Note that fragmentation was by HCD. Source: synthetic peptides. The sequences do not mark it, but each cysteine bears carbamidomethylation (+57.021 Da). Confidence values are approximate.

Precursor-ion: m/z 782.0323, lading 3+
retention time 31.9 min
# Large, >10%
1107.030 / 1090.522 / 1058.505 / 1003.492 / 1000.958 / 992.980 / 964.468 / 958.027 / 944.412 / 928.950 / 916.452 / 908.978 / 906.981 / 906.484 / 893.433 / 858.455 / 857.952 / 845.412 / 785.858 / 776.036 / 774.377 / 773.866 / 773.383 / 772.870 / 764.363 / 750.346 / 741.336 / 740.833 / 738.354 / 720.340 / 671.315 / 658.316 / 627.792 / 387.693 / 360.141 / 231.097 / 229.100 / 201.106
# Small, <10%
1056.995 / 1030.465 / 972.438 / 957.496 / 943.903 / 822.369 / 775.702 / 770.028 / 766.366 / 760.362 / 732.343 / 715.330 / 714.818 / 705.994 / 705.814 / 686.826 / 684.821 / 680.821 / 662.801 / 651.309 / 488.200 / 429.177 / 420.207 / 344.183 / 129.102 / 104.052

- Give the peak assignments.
  420.21 -> y4, 774.38 -> y7 +PWA, 387.69 -> y7^2+, 845.41 -> y8 +A, 916.45 -> y9 +A, 1003.49 -> y10 +S, 1090.52 -> y11 +S, 658.32 -> y13^2+ +PQ, 686.83 -> y14^2+ +G, 893.43 -> y18^2+, 928.95 -> y19^2+ +A, 964.47 -> y20^2+ +A, 992.98 -> y21^2+ +G, 1058.51 -> y22^2+ +M, 1107.03 -> y23^2+ +P, 738.35 -> y23^3+, 229.10 -> b2 +MP, 360.14 -> b3 +M, 488.20 -> b5 +GA, 972.44 -> b10, 627.79 -> b13^2+ +GPQ, 671.32 -> b14^2+ +S, 714.82 -> b15^2+ +S, 750.35 -> b16^2+ +A, 785.86 -> b17^2+ +A, 129.10 -> y1-18, 662.80 -> b14-17^2+, 705.81 -> b15-18^2+, 741.34 -> b16-18^2+, 201.11 -> a2, 776.04 -> p-18^3+, 104.05 -> M immonium

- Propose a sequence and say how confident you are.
  MPMGAAERGAGPQSSAAPWAGSEK
Match probability: 99%